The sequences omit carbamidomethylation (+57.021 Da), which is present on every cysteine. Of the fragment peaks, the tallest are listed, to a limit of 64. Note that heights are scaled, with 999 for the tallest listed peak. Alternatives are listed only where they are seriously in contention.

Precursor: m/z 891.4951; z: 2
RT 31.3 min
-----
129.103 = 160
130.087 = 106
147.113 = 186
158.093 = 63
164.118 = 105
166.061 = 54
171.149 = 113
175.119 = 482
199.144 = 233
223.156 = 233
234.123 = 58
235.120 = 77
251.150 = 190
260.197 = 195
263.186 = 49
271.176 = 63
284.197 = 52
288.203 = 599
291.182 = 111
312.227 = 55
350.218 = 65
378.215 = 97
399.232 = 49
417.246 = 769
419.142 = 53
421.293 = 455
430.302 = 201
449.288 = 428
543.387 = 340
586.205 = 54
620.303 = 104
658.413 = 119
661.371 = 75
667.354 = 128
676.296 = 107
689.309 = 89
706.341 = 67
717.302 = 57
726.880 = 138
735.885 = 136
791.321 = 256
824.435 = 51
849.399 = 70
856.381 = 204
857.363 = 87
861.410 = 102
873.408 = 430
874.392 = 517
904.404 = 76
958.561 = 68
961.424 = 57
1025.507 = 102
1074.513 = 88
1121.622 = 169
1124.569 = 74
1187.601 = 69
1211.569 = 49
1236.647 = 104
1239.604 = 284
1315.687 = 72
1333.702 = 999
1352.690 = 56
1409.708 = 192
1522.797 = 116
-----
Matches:
1. VVLHPDYSNVDIGLIK (confident)
Modifications: none; Chemical formula: C82H132N20O24; Precursor mass error: +1.9 ppm; Cleavages seen: 13 of 15; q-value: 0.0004; Measured neutral mass: 1780.976 Da
Fragment ions: [(1333.702, "y12"), (421.293, "a4"), (449.288, "b4"), (543.387, "y5"), (1239.604, "b11"), (199.144, "b2"), (223.156, "int. LH-CO"), (430.302, "y4"), (260.197, "y2"), (1409.708, "b13"), (251.150, "int. LH"), (147.113, "y1"), (1121.622, "y10"), (129.103, "y1-H2O"), (726.880, "y13-H2O^2+"), (735.885, "y13^2+"), (667.354, "y12^2+"), (658.413, "y6"), (1522.797, "b14"), (171.149, "a2"), (676.296, "int. PDYSNV"), (130.087, "y1-NH3"), (1236.647, "y11"), (620.303, "b11^2+"), (1025.507, "b9"), (235.120, "int. HP"), (661.371, "b6"), (1124.569, "b10"), (1315.687, "y12-H2O"), (958.561, "y9"), (350.218, "int. VLH"), (1352.690, "b12"), (312.227, "b3"), (284.197, "int. IGL"), (824.435, "b7")]

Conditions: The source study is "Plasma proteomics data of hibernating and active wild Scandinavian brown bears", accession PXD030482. This one is from Ursus arctos arctos. Sample details: material: blood plasma (EDTA); extract: 50K MWCO filter permeate. Peptides were produced with trypsin as the protease. How were the spectra acquired? On Q Exactive HF, using HCD.